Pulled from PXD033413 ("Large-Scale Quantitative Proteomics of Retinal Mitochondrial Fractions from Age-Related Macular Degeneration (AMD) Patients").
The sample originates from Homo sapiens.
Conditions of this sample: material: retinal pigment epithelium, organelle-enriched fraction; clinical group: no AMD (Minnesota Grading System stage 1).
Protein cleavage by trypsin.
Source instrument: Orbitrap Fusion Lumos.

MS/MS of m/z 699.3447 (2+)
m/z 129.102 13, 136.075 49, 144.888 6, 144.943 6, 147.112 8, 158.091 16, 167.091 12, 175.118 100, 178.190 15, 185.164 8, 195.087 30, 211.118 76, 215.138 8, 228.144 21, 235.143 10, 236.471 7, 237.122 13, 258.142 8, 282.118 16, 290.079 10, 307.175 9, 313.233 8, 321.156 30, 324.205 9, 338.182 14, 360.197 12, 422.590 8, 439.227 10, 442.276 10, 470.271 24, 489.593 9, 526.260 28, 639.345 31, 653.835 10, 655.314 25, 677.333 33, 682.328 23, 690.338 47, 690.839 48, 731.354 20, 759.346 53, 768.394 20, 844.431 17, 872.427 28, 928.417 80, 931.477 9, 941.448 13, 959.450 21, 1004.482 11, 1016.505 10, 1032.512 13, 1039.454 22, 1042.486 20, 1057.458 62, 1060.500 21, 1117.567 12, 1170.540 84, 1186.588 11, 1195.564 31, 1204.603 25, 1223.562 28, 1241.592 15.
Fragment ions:
y1 +R 175.118
y2 +Y 338.182
y3 +T 439.227
y4 +S 526.260
y5 +I 639.345
y6 +E 768.394
y7 +C[Carbamidomethyl] 928.417
y8 +E 1057.458
y9 +L 1170.540
b2 +AR 228.144
b4 +LE 470.271
b6 +C[Carbamidomethyl]E 759.346
b7 +I 872.427
b8 +S 959.450
b9 +T 1060.500
b10 +Y 1223.562
y1-NH3 158.091
y2-NH3 321.156
y8-H2O 1039.454
y10-NH3(2+) 655.314
b2-NH3 211.118
b3-NH3 324.205
b8-H2O 941.448
b9-H2O 1042.486
a3 313.233
a4 442.276
a7 844.431
a9 1032.512
prec-H2O(2+) 690.338
prec-NH3(2+) 690.839
int. EC[Carbamidomethyl] 290.079
Y immonium 136.075
Peptide call: ARLEC[Carbamidomethyl]EISTYR (prob. 99%)
Modifications: carbamidomethylation on C5; Chemical formula: C58H96N18O20S; Error: -1.5 ppm; Share of listed intensity explained: 72%; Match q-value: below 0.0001; Residues whose order the peaks leave open: A1-R2
Further peaks fit a co-eluting peptide: GHSLSDGLEEVQK/2 at m/z 699.85, with y1 147.112, b2 195.087, b3 282.118, y9 1004.482, y10 1117.567, y11 1204.603